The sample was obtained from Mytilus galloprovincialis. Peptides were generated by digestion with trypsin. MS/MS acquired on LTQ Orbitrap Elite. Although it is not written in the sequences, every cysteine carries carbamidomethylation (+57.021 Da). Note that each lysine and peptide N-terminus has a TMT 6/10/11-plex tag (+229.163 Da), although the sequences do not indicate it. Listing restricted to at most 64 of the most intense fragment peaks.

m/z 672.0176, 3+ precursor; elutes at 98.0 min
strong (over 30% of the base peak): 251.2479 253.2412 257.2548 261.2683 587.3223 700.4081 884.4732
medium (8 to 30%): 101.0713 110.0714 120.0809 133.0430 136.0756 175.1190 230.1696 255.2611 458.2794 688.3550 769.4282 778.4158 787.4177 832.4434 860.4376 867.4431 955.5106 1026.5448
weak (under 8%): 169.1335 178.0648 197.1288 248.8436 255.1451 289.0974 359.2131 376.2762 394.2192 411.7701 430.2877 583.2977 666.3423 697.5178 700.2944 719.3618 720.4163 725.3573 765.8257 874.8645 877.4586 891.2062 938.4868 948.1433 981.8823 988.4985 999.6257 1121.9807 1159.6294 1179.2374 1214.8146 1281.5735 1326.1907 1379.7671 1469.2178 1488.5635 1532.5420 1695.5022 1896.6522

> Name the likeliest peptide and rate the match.
EVELCQAAPVYNHVR (very high, 99%)

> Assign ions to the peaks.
[(175.1190, "y1"), (688.3550, "y5"), (787.4177, "y6"), (394.2192, "y6++"), (884.4732, "y7"), (955.5106, "y8"), (1026.5448, "y9"), (359.2131, "b1"), (458.2794, "b2"), (587.3223, "b3"), (700.4081, "b4"), (860.4376, "b5"), (988.4985, "b6"), (867.4431, "y7-NH3"), (938.4868, "y8-NH3"), (430.2877, "a2"), (832.4434, "a5"), (666.3423, "precursor-NH3+++"), (169.1335, "internal PV-CO"), (197.1288, "internal PV"), (289.0974, "internal CQ"), (101.0713, "imm Q"), (110.0714, "imm H"), (133.0430, "imm C(cam)"), (136.0756, "imm Y"), (230.1696, "whole tag")]